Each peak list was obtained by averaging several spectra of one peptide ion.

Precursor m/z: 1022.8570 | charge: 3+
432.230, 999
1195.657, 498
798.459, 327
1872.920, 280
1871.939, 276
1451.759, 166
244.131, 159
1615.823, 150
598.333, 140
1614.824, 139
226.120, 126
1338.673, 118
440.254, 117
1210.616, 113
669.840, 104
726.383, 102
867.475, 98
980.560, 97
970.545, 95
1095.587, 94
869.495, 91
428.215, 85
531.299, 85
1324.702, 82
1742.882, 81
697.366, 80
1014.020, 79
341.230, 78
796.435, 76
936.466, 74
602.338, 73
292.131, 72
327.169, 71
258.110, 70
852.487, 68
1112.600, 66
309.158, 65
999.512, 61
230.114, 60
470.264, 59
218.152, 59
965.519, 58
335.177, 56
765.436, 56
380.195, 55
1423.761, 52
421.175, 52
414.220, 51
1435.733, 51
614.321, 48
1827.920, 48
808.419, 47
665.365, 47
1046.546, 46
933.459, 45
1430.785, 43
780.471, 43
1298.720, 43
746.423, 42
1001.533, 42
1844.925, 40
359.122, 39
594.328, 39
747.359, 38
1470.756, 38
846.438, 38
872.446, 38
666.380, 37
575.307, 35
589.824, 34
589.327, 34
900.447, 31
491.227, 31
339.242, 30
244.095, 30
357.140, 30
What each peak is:
y3 335.177
y4 432.230
y5 531.299
y6 602.338
y8 798.459
y9 869.495
y10 970.545
y12 1195.657
y12++ 598.333
y13 1324.702
y15 1615.823
y15++ 808.419
b3 341.230
b7 697.366
b8 796.435
b9 867.475
b10 980.560
b11 1095.587
b12 1210.616
b13 1338.673
b13++ 669.840
b14 1451.759
b14++ 726.383
b15 1614.824
b16 1742.882
b17 1871.939
b17++ 936.466
y4-H2O 414.220
y12-H2O++ 589.327
y12-NH3++ 589.824
y14-NH3 1435.733
a14 1423.761
internal PQ 226.120
internal QT 230.114
internal DQ 244.095
internal QE 258.110
internal YQ 292.131
internal PQT-H2O 309.158
internal PQT 327.169
internal PGSD 357.140
internal DDQ 359.122
internal YQE 421.175
internal PQTAPV 594.328
b17 M+1 1872.920
Potential peptides:
- LARPGSDVALDDQLYQEPQTAPVAVPMGK	0.99
Modified residues: none | Elemental formula: C134H216N36O44S | Theoretical neutral mass: 3065.5492 Da | Explained intensity: 76% | Cleavages seen: 19 of 28 | Order taken from the database: L1-R3, P4-D7, P18-Q19, P22-V23, M27-K29

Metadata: The sample was sourced from Escherichia coli. For these spectra the fragmentation method was HCD.